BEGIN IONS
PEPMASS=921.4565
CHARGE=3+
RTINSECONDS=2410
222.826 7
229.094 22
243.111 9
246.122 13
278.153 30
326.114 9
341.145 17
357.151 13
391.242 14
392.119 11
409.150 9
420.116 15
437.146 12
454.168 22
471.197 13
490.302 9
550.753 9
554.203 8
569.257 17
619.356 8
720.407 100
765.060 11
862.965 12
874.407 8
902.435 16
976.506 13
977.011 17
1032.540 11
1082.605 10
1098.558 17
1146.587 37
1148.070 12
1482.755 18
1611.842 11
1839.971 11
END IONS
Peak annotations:
m/z 1146.587: y20++
m/z 278.153: y2+
m/z 454.168: b5-NH3+
m/z 1482.755: y13+
m/z 341.145: int(PDQ)
m/z 977.011: y17++ isotope
m/z 569.257: int(PDQID)
m/z 391.242: y3+
m/z 976.506: y17++
m/z 357.151: b4+
m/z 471.197: b5+
m/z 1082.605: y9+
m/z 243.111: b3+
m/z 490.302: y4+
m/z 619.356: y5+
Assignment: GANNNPDQIDIQGDVEHNIVEVIMK (probable)
Modified residues: none | Calculated monoisotopic mass: 2761.3341 Da | Error: +4.9 ppm | Cleavages seen: 10 of 24 | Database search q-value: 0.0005 | Measured neutral mass: 2761.348 Da | Residues whose order the peaks leave open: G1-N3, P6-Q8, I9-Q12, G13-E16, H17-V20, M24-K25

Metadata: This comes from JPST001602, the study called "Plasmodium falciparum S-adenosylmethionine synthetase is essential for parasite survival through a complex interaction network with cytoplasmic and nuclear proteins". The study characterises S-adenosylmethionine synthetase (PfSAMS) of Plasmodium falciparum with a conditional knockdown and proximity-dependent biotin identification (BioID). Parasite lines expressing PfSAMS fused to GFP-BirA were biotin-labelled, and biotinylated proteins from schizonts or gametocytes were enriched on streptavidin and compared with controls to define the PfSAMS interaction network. The enzyme used for digestion was trypsin. Fragmentation method: HCD.